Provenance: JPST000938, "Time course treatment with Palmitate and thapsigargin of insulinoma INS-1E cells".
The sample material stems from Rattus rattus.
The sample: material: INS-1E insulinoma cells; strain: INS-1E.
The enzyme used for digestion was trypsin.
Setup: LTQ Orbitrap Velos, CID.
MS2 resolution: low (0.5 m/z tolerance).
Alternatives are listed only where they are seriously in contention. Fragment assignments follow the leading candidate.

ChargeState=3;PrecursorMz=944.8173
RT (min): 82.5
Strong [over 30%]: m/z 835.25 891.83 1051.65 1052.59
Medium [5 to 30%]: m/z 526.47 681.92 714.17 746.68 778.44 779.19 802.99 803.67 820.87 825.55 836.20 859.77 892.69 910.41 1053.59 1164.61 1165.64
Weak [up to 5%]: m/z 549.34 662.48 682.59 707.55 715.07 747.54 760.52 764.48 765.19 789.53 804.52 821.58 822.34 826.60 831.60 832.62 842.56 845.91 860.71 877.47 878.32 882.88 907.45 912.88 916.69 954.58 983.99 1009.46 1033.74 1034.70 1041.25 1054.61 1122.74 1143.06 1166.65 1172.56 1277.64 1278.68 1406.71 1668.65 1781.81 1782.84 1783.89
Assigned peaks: [(662.48, "y5"), (825.55, "y6"), (1051.65, "y8"), (526.47, "y8(2+)"), (1164.61, "y9"), (714.17, "b9(2+)"), (778.44, "b10(2+)"), (835.25, "b11(2+)"), (1781.81, "b12"), (891.83, "b12(2+)"), (1034.70, "y8-NH3"), (803.67, "b4-NH3"), (804.52, "b4-NH3 isotope"), (826.60, "y6 isotope"), (1052.59, "y8 isotope"), (1165.64, "y9 isotope"), (1782.84, "b12 isotope")]
ID: (+304.21)-RVFIM(+15.99)DSC(+57.02)D(-18.01)ELIPEYLNFIR 45%; (+304.21)-RVFIM(+15.99)D(-18.01)SC(+57.02)DELIPEYLNFIR 25%; (+304.21)-RVFIM(+15.99)DS(-18.01)C(+57.02)DELIPEYLNFIR 15%
These differ only in where the modification sits.
Neutral mass: 2831.430 Da